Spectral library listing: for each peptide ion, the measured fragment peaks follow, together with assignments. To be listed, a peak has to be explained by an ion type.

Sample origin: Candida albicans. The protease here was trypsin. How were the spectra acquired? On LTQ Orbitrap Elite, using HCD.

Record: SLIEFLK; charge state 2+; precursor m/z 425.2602
(102.0562 1%) = immonium E
(120.0817 34%) = immonium F
(129.1032 13%) = y1-H2O
(130.0872 10%) = y1-NH3
(147.1137 21%) = y1
(173.1296 100%) = a2
(183.1139 1%) = b2-H2O
(199.1815 5%) = int(LI-CO)
(201.1246 16%) = b2
(215.1402 7%) = int(IE-CO)
(227.1776 2%) = int(LI)
(233.1661 13%) = int(FL-CO)
(242.1882 2%) = y2-H2O
(243.1353 25%) = int(IE)
(249.1236 3%) = int(EF-CO)
(260.1983 14%) = y2
(261.1613 4%) = int(FL)
(277.1198 6%) = int(EF)
(372.1938 1%) = int(IEF-H2O)
(390.2049 17%) = int(IEF)
(407.2682 11%) = y3
(503.2915 2%) = int(LIEF)
(518.2994 4%) = y4-H2O
(536.3109 12%) = y4
(649.3961 24%) = y5
Match probability: 0.99

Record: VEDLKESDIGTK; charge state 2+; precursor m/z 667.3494
(102.0559 14%) = immonium E
(129.1031 100%) = y1-H2O
(130.0871 31%) = y1-NH3
(147.1136 61%) = y1
(201.1245 31%) = a2
(211.1089 11%) = b2-H2O
(229.1189 23%) = b2
(248.1618 12%) = y2
(305.1847 19%) = y3
(344.1467 41%) = b3
(418.2664 18%) = y4
(553.2867 21%) = y10^2
(617.8134 15%) = y11^2
(620.3257 14%) = y6
(749.3701 29%) = y7
(877.4655 20%) = y8
(1105.5726 19%) = y10
Match probability: 0.99

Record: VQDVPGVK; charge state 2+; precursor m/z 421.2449
(101.0719 6%) = immonium Q
(129.1031 48%) = y1-H2O
(130.0871 32%) = y1-NH3
(147.1136 38%) = y1
(200.1401 3%) = a2
(211.1088 12%) = b2-NH3
(228.1357 10%) = b2
(246.1824 8%) = y2
(254.1512 20%) = int(VPG)
(303.2043 10%) = y3
(343.1630 10%) = b3
(362.7049 11%) = y7-H2O^2
(369.1804 4%) = int(DVPG)
(400.2575 100%) = y4
(499.3263 14%) = y5
(614.3542 26%) = y6
(725.3878 18%) = y7-NH3
(742.4140 12%) = y7
Match probability: 0.99